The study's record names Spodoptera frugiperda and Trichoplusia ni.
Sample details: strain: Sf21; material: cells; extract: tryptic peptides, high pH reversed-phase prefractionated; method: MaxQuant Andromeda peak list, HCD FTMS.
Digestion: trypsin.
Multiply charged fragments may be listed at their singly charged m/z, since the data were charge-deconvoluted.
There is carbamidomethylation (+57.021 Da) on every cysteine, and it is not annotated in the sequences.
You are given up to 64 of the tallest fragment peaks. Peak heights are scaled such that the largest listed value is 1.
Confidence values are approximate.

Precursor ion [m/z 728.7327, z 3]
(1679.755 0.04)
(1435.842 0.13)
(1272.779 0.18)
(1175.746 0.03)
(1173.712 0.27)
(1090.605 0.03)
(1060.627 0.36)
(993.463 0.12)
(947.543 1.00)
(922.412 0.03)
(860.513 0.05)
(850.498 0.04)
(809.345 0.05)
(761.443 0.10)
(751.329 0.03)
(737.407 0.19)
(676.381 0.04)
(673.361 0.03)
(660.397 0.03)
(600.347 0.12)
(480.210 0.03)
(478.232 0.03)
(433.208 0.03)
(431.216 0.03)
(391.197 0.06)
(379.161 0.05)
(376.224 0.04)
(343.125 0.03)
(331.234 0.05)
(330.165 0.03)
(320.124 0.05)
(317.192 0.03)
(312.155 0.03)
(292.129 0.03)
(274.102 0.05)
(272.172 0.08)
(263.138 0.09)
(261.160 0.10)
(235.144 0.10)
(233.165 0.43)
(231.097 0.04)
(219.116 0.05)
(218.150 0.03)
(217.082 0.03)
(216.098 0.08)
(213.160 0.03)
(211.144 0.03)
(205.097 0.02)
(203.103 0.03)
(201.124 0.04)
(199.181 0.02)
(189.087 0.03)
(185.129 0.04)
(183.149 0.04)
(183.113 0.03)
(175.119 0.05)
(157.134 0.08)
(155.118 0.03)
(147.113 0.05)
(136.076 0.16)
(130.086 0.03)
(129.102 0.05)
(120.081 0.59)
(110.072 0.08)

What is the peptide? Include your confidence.
#1 LFGDTSQYVILPLHSQIPR (confident)

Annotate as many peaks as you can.
| m/z | ion |
|---|---|
| 175.119 | y1 |
| 272.172 | y2 |
| 600.347 | y5 |
| 737.407 | y6 |
| 850.498 | y7 |
| 947.543 | y8 |
| 1060.627 | y9 |
| 1173.712 | y10 |
| 1272.779 | y11 |
| 1435.842 | y12 |
| 261.160 | b2 |
| 433.208 | b4 |
| 993.463 | b9-H2O |
| 233.165 | a2 |
| 183.149 | int LP-CO |
| 189.087 | int TS |
| 205.097 | int FG |
| 211.144 | int LP |
| 213.160 | int VI |
| 216.098 | int SQ |
| 217.082 | int DT |
| 235.144 | int YV-CO |
| 263.138 | int YV |
| 274.102 | int GDT |
| 292.129 | int QY |
| 320.124 | int FGD |
| 376.224 | int YVI |
| 379.161 | int SQY |
| 391.197 | int QYV |
| 478.232 | int SQYV |
| 480.210 | int TSQY |
| 676.381 | int PLHSQI |
| 110.072 | imm. H |
| 120.081 | imm. F |
| 136.076 | imm. Y |

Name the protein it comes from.
RNA helicase (LOC118270231, A0A9R0DV37, Spodoptera frugiperda), residues 689 to 707; it is shared, with other genes numbering 1.

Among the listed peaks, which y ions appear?
y1, y2, y5, y6, y7, y8, y9, y10, y11 and y12.

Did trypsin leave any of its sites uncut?
It has none.

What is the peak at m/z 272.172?
The peak at m/z 272.172 is assigned to y2, which represents the last 2 residues (PR), charge 1+.